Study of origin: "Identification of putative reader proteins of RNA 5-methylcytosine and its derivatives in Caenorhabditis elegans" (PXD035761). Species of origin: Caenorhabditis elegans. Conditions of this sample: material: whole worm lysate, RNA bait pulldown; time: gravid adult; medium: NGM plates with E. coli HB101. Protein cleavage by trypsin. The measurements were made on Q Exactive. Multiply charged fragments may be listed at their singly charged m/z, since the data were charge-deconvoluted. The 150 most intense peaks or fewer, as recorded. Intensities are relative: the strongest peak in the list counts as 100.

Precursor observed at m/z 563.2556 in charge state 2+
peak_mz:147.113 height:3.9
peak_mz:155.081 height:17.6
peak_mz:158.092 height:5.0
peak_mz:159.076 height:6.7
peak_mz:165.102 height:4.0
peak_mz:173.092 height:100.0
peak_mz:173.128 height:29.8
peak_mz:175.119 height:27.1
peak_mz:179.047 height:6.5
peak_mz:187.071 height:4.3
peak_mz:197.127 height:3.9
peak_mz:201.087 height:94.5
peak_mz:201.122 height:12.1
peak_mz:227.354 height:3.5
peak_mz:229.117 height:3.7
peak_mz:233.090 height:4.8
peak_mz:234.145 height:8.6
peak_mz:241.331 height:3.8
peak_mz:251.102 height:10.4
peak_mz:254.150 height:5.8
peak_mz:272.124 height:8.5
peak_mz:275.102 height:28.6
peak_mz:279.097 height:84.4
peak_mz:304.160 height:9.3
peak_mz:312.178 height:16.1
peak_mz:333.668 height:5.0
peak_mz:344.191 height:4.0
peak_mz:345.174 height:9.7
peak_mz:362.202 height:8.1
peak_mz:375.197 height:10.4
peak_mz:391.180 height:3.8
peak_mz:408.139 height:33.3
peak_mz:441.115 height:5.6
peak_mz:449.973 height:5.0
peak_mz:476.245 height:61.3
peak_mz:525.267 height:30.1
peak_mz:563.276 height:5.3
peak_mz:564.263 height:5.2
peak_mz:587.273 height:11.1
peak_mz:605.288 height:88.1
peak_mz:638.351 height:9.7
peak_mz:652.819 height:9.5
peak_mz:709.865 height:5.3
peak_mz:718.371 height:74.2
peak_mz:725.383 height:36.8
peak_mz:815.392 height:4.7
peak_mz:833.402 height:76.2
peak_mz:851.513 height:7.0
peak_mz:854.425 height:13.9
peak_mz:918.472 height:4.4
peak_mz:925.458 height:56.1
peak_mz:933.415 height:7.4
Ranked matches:
#1 (ac)-SYDLETAER - 99%
Modified residues: acetylation on the N-terminus
Molecular formula: C47H72N12O20
Calculated mass: 1124.4986 Da
Bonds covered: 7 of 8
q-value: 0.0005
Source protein: V-type proton ATPase 16 kDa proteolipid subunit c 2 (vha-2, C0HLB3)
Organism: Caenorhabditis elegans
Precursor neutral mass: 1124.497 Da
Order taken from the database: S1-Y2
Identified fragments:
| m/z | ion |
|---|---|
| 175.119 | y1 +R |
| 304.160 | y2 +E |
| 375.197 | y3 +A |
| 476.245 | y4 +T |
| 605.288 | y5 +E |
| 718.371 | y6 +L |
| 833.402 | y7 +D |
| 408.139 | b3 +(ac)-SYD |
| 158.092 | y1-17 |
| 587.273 | y5-18 |
| 815.392 | y7-18 |
| 275.102 | b2-18 |